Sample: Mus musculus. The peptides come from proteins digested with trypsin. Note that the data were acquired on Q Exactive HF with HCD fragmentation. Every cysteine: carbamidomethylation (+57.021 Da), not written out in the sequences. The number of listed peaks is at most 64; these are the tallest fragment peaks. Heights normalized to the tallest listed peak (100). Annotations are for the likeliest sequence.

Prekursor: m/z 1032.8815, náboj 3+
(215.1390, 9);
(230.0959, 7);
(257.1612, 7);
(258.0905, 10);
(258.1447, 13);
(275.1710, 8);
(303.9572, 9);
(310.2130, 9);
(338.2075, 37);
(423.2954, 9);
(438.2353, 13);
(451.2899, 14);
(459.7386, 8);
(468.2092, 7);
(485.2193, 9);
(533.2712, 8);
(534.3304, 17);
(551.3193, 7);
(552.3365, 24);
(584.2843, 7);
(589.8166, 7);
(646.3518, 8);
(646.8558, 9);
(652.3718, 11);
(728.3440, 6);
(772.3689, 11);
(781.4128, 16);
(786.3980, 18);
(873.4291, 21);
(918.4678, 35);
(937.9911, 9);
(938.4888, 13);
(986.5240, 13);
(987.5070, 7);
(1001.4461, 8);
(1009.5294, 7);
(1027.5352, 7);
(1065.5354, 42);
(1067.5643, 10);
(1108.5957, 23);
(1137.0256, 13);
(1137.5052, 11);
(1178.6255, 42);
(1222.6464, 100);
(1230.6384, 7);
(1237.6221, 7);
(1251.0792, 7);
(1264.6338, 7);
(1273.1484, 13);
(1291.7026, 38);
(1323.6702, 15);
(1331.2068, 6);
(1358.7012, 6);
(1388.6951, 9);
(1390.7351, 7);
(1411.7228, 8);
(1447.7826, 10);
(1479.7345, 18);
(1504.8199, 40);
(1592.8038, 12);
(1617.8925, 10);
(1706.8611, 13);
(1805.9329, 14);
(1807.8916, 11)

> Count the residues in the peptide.
The peptide is 27 residues long.

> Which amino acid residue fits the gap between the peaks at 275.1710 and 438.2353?
The spacing comes out at 163.0643. That corresponds to tyrosine (Y), residue mass 163.0633.

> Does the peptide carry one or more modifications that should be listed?
Yes. What should be reported: cyclisation to pyroglutamate on the N-terminus.

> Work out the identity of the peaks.
275.17 y2
438.24 y3
551.32 y4
652.37 y5
781.41 y6
918.47 y7
459.74 y7(2+)
1065.54 y8
533.27 y8(2+)
1178.63 y9
589.82 y9(2+)
1291.70 y10
646.35 y10(2+)
1447.78 y12
1504.82 y13
1617.89 y14
937.99 y16(2+)
1237.62 y21(2+)
1273.15 y22(2+)
1323.67 y23(2+)
338.21 b3
451.29 b4
552.34 b5
1009.53 b9
1108.60 b10
1222.65 b11
1479.73 b13
1592.80 b14
1706.86 b16
1805.93 b17
1411.72 b25(2+)
257.16 y2-H2O
258.14 y2-NH3
534.33 b5-H2O
1264.63 b23-H2O(2+)
310.21 a3
423.30 a4
215.14 internal LT
230.10 internal PC-CO
258.09 internal PC
485.22 internal NPCI
584.28 internal PCIGGV
646.86 y10(2+) 13C
938.49 y16(2+) 13C

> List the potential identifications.
(-17.03)-QLLLTADDRVNPCIGGVILFHETLYQK
Probability correct: 0.99